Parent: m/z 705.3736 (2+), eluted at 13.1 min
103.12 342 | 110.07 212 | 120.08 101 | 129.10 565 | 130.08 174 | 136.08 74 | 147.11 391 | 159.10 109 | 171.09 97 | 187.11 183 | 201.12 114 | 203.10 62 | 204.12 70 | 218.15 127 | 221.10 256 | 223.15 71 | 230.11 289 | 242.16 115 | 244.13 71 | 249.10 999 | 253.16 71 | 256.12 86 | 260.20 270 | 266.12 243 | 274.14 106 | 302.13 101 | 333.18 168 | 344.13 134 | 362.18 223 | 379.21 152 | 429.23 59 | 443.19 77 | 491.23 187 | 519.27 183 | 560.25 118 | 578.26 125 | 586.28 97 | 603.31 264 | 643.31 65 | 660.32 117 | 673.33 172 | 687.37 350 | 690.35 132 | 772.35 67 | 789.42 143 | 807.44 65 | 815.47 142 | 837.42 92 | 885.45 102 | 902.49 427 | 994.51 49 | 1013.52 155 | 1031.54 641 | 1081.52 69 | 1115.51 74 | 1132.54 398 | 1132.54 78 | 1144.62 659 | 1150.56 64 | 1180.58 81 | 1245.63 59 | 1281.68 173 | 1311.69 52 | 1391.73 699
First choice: QHIESLVNNDIK
Posterior probability: 0.99
Calculated mass: 1408.7310 Da | Error: +1.1 ppm | Matched intensity: 52% | Backbone bonds with an ion: 8 of 11 | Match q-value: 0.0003
Peak annotations: 110.07 is immonium H; 147.11 is y1; 249.10 is b2-NH3; 260.20 is y2; 266.12 is b2; 362.18 is b3-NH3; 379.21 is b3; 443.19 is VNND internal; 491.23 is b4-NH3; 578.26 is b5-NH3; 586.28 is y5-NH3; 603.31 is y5; 690.35 is b6-H2O; 789.42 is b7-H2O; 807.44 is b7; 815.47 is y7; 902.49 is y8; 1013.52 is y9-H2O; 1031.54 is y9; 1132.54 is b10-H2O; 1144.62 is y10; 1150.56 is b10; 1245.63 is b11-H2O; 1281.68 is y11

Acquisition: The protease used was trypsin.